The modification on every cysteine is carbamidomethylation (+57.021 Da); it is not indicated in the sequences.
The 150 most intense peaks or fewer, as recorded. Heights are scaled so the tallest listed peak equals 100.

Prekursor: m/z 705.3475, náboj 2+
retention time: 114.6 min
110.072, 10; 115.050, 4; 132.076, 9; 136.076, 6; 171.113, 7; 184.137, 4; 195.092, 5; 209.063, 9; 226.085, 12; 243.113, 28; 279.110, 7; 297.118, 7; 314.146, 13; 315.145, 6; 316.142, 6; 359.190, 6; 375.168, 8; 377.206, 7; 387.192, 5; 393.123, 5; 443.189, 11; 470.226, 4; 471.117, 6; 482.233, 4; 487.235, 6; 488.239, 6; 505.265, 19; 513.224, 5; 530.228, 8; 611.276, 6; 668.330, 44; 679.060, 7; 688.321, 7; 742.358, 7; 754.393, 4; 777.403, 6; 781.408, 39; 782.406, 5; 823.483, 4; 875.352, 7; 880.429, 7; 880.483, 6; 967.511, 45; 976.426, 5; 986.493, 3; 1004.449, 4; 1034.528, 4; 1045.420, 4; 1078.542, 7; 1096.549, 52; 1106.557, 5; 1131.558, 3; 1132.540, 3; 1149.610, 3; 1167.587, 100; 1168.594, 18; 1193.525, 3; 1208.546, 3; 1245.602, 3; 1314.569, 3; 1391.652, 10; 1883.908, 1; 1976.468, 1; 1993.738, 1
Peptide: NQAESVIYQTEK
Probability correct: 0.99
Precursor error: -2.1 ppm
Fragment annotation: Imm-Y 136.08, b2-NH3 226.09, b2 243.11, b3-NH3 297.12, b3 314.15, y3-H2O 359.19, y3 377.21, b4 443.19, y4 505.27, b5 530.23, b6-H2O 611.28, y5 668.33, b7 742.36, y6 781.41, y6 isotope 782.41, y7 880.48, y8 967.51, y9-H2O 1078.54, y9 1096.55, y10 1167.59, y10 isotope 1168.59

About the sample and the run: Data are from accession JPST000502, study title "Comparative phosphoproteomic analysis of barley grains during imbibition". Experimental condition: organism: Hordeum vulgare; strain: Golden Promise; material: embryo; extract: phosphopeptide enrichment (HAMMOC, titania). The peptides result from digestion with trypsin. Recorded on TripleTOF 5600.